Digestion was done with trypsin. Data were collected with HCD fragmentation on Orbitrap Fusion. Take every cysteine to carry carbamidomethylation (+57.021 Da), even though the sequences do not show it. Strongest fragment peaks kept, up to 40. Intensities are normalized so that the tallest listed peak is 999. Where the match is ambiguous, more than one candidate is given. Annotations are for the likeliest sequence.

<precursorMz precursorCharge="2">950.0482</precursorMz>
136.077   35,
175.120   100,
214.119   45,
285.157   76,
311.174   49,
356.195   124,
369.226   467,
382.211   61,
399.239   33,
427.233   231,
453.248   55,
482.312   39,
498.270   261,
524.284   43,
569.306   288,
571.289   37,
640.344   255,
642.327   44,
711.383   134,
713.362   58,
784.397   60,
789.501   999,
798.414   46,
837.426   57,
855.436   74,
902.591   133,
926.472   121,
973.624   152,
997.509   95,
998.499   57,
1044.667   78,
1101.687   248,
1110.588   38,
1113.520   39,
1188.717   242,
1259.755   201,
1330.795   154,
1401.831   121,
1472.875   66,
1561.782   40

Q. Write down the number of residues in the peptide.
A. 22 residues.

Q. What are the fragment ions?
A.
175.120: y1
369.226: y3
482.312: y4
789.501: y7
902.591: y8
973.624: y9
1044.667: y10
1101.687: y11
1188.717: y12
1259.755: y13
1330.795: y14
1401.831: y15
1472.875: y16
214.119: b3
285.157: b4
356.195: b5
427.233: b6
498.270: b7
569.306: b8
640.344: b9
711.383: b10
798.414: b11
855.436: b12
926.472: b13
997.509: b14
1110.588: b15
837.426: b12-H2O
399.239: a6

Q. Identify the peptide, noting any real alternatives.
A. AAAAAAAAAASGAAIPPLIPPR - 0.99

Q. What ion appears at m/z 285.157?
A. m/z 285.157: b4, the first 4 residues (AAAA), charge 1+.

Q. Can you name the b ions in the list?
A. b3, b4, b5, b6, b7, b8, b9, b10, b11, b12, b13, b14 and b15.

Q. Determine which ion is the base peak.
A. m/z 789.501 corresponds to y7, i.e. the last 7 residues (PPLIPPR), charge 1+.

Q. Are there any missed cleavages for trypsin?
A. No missed cleavages.